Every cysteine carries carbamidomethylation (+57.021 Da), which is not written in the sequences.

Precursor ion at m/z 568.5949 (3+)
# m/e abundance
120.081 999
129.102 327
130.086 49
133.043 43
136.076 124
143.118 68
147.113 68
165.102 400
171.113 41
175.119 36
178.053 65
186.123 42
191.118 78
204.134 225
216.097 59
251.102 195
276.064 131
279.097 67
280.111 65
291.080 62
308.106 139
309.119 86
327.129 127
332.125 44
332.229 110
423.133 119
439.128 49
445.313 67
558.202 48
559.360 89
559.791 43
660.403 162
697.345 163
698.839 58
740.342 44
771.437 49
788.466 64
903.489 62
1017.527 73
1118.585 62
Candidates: {"FCDYTNDQTNLKGK": "firm"}
Modifications: only the fixed ones; Formula: C72H110N20O26S; Theoretical neutral mass: 1702.7621 Da; Mass error: +0.5 ppm; Protein's organism: Arabidopsis thaliana
Interpreted peaks: [(120.08, "immonium F"), (129.10, "y(1)-H2O"), (130.09, "y(1)-NH3"), (133.04, "immonium C(cam)"), (136.08, "immonium Y"), (147.11, "y(1)"), (186.12, "y(2)-H2O"), (204.13, "y(2)"), (216.10, "internal TN"), (251.10, "internal DY-CO"), (276.06, "internal CD"), (279.10, "internal DY"), (280.11, "a(2)"), (308.11, "b(2)"), (332.23, "y(3)"), (423.13, "b(3)"), (439.13, "internal CDY"), (445.31, "y(4)"), (559.36, "y(5)"), (559.79, "y(10) 2+"), (660.40, "y(6)"), (698.84, "y(12) 2+"), (771.44, "y(7)-NH3"), (788.47, "y(7)"), (903.49, "y(8)"), (1017.53, "y(9)"), (1118.59, "y(10)")]

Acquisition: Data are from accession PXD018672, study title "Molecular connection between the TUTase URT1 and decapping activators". The sample under study is from Arabidopsis thaliana.